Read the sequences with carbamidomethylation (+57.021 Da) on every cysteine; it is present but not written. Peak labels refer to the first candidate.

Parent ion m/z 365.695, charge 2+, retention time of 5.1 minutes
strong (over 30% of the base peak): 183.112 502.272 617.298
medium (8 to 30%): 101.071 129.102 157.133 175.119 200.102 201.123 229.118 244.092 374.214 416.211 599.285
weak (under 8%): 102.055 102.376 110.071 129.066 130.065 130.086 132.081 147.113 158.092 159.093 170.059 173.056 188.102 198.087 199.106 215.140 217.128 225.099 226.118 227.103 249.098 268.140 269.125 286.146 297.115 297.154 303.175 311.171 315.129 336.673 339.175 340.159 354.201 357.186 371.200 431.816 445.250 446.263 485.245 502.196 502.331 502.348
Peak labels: 175.119 (y1 +R) | 303.175 (y2 +Q) | 374.214 (y3 +A) | 445.250 (y4 +A) | 502.272 (y5 +G) | 617.298 (y6 +D) | 229.118 (b2 +LD) | 158.092 (y1-NH3) | 485.245 (y5-NH3) | 599.285 (y6-H2O) | 201.123 (a2) | 129.066 (internal GA) | 173.056 (internal DG) | 200.102 (internal AQ) | 244.092 (internal DGA) | 315.129 (internal DGAA) | 101.071 (imm(Q))
Proposed sequence: LDGAAQR
P(correct): 99%
Also possible: n/a
Modifications: none
Formula: C29H51N11O11
Theoretical neutral mass: 729.3770 Da
Explained intensity: 63%
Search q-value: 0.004
Precursor neutral mass: 729.375 Da
Order taken from the database: none

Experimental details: Digestion of the proteins employed trypsin. For these measurements the instrument was Q Exactive and fragmentation was done by HCD.